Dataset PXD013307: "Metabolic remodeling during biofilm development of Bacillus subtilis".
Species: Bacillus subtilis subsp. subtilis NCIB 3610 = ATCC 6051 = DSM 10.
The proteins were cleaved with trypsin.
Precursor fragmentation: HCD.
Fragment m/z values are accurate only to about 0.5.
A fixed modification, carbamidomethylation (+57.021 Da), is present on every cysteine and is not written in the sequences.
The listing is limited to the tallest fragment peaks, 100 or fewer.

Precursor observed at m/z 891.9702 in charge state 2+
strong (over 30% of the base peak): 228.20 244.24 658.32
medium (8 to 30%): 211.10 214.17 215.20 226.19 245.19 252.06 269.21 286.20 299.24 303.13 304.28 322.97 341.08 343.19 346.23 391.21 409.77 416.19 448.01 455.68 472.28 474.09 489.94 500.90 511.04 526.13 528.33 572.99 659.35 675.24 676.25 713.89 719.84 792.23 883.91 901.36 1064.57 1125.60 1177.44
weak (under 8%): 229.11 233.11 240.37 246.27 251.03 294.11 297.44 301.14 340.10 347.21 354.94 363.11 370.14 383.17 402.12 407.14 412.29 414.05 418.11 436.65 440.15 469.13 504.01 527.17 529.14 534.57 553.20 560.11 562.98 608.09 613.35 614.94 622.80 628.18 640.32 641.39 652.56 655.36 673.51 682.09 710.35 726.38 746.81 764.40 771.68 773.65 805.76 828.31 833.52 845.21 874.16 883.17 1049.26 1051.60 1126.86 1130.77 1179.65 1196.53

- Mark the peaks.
  448.01: y4
658.32: y6 +PI
901.36: y8 +NE
1064.57: y9 +Y
1177.44: y10 +L
228.20: b2 +VQ
391.21: b3 +Y
1125.60: b10
640.32: y6-H2O
211.10: b2-NH3
363.11: a3
659.35: y6 iso1

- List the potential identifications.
  VQYAGSLYNEPITSLK (99%)

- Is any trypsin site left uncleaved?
  The peptide contains none.

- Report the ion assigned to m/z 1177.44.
  At m/z 1177.44 the ion is y10, which denotes the last 10 residues (LYNEPITSLK), charge 1+.